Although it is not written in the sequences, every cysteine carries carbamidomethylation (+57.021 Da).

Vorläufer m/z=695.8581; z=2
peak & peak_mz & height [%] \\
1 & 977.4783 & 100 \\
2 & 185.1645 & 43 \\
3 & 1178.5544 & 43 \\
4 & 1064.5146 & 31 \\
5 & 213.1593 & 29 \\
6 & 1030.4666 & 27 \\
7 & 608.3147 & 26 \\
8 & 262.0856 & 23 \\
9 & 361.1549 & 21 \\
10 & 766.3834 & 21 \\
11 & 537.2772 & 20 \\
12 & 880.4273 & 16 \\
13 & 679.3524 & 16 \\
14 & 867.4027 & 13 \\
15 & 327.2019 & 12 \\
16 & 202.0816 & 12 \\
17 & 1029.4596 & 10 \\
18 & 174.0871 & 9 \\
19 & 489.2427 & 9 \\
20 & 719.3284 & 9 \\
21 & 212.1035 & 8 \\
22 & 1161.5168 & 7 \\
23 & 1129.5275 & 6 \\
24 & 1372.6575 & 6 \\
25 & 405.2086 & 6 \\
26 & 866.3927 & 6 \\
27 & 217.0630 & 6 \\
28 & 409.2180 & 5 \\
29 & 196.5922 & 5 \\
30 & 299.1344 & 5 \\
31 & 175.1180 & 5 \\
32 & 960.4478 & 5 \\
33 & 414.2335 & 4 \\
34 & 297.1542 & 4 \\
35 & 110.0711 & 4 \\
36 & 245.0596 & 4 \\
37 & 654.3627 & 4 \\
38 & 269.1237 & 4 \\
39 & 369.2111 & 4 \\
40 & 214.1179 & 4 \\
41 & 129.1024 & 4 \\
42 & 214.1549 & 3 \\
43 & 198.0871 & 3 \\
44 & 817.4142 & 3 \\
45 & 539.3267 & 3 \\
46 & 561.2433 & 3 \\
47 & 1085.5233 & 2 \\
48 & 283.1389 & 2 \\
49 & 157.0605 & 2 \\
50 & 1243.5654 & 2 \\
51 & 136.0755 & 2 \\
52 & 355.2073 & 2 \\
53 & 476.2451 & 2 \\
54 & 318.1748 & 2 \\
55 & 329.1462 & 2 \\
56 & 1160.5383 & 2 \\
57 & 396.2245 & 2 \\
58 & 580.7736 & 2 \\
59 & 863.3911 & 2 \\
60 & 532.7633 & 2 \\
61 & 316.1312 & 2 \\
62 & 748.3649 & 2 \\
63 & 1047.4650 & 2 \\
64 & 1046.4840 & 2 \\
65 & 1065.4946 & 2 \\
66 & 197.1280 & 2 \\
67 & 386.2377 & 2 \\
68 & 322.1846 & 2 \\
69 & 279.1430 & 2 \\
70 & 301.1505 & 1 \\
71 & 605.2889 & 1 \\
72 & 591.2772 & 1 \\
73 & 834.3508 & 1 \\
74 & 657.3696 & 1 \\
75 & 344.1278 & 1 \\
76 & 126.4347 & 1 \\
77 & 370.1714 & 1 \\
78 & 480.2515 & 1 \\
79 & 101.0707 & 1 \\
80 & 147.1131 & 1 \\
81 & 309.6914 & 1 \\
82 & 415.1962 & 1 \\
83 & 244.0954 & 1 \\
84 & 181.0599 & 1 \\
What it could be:
1) LVNSPNSAAGASFR (99%)
PTMs: none
Elemental formula: C59H95N19O20
Mass error: +1.1 ppm
Matched intensity: 67%
Bonds covered: 12 of 13
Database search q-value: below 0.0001
From protein: Uncharacterized protein (SMACR_00645, A0A8S8ZV13)
Location: 30-43
Order taken from the database: L1-V2
What each peak is: 174.0871 (int(NS-CO)), 175.1180 (y1), 185.1645 (a2), 202.0816 (int(NS)), 212.1035 (int(PN)), 213.1593 (b2), 214.1179 (int(VN)), 283.1389 (int(VNS-H2O)), 299.1344 (int(NSP)), 301.1505 (int(VNS)), 322.1846 (y2), 327.2019 (b3), 370.1714 (int(PNSA)), 386.2377 (a4), 396.2245 (b4-H2O), 409.2180 (y3), 414.2335 (b4), 480.2515 (y4), 489.2427 (y10++), 532.7633 (y11++), 537.2772 (y5), 580.7736 (y12-H2O++), 608.3147 (y6), 679.3524 (y7), 766.3834 (y8), 863.3911 (y9-NH3), 880.4273 (y9), 960.4478 (y10-NH3), 977.4783 (y10), 1064.5146 (y11), 1160.5383 (y12-H2O), 1161.5168 (y12-NH3), 1178.5544 (y12)
Further peaks fit a co-eluting peptide: M[+15.9949]NVYFNEASGNK, charge 2, m/z 695.31; its peaks: 147.1131 (y1), 262.0856 (b2), 318.1748 (y3), 361.1549 (b3), 405.2086 (y4), 476.2451 (y5), 605.2889 (y6), 719.3284 (y7), 866.3927 (y8), 1029.4596 (y9)

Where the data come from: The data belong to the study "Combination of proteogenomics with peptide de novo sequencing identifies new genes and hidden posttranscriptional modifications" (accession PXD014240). The sample is from Sordaria macrospora. Conditions of this sample: strain: R19027 (wild type); genotype: wild type; genome: PRJNA391581; material: mycelium; time: 7 days; medium: BMM liquid medium; method: trypsin digestion, pH 8. The proteins had been digested by trypsin.